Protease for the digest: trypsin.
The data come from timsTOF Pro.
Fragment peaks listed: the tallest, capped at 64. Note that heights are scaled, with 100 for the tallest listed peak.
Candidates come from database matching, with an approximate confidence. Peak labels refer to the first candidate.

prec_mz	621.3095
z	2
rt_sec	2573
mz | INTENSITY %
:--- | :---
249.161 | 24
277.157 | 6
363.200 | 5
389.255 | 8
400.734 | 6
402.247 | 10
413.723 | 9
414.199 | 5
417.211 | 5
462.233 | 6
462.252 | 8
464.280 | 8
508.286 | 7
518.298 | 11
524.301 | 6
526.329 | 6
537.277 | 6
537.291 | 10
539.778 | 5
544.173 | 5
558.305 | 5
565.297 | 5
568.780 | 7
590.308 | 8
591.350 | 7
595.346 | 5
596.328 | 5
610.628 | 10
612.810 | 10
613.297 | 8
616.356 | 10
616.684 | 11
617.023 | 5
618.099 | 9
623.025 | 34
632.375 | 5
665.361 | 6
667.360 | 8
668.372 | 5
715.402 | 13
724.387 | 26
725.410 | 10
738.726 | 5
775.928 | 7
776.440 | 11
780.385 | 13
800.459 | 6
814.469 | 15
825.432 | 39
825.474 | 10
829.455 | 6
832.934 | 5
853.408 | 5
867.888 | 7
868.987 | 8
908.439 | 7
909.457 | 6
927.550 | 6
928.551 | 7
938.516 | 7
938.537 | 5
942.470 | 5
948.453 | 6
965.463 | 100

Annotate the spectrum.
389.26: y3 | 518.30: y4 | 665.36: y5 | 780.39: y6 | 908.44: y7 | 965.46: y8 | 539.78: y9 2+ | 277.16: b2 | 462.23: b4 | 948.45: y8-NH3 | 249.16: a2 | 414.20: int(LGQD)

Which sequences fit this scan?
{"YLGQDFETLR": "very high, 99%"}

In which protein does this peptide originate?
Calpain-2 catalytic subunit (CAPN8, A0A3Q1LF63), residues 27 to 36.

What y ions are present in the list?
y3, y4, y5, y6, y7, y8 and y9.